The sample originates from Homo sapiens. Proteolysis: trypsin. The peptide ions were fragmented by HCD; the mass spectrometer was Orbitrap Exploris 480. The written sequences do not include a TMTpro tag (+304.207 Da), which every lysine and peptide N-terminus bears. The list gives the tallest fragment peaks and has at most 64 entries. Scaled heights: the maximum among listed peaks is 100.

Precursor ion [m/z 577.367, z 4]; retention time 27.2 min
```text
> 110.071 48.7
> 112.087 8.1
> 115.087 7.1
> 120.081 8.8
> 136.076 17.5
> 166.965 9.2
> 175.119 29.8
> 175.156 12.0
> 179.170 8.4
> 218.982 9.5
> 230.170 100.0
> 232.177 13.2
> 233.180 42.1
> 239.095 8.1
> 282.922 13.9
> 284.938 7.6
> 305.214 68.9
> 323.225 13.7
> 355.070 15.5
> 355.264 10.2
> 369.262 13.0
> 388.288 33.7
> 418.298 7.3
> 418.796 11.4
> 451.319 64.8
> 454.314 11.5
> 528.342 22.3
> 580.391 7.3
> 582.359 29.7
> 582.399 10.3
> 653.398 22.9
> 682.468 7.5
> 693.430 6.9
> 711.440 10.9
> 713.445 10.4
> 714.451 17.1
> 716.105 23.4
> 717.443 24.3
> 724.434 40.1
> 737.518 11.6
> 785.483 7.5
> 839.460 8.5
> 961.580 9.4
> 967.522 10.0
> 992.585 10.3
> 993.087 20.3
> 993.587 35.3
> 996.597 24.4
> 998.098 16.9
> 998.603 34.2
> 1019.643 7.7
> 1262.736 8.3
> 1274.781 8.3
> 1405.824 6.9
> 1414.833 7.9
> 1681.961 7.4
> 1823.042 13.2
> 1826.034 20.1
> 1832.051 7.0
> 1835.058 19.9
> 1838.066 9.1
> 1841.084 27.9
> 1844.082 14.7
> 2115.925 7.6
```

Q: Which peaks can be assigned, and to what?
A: 451.319 [y1]; 582.359 [y2]; 653.398 [y3]; 724.434 [y4]; 839.460 [y5]; 967.522 [y6]; 737.518 [b1]; 369.262 [b1^2]; 418.796 [b2^2]; 454.314 [b3^2]; 528.342 [b6^3]; 305.214 [tag ion]

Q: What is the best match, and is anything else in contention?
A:
- KVAKQDAAMK (almost certain, 99%)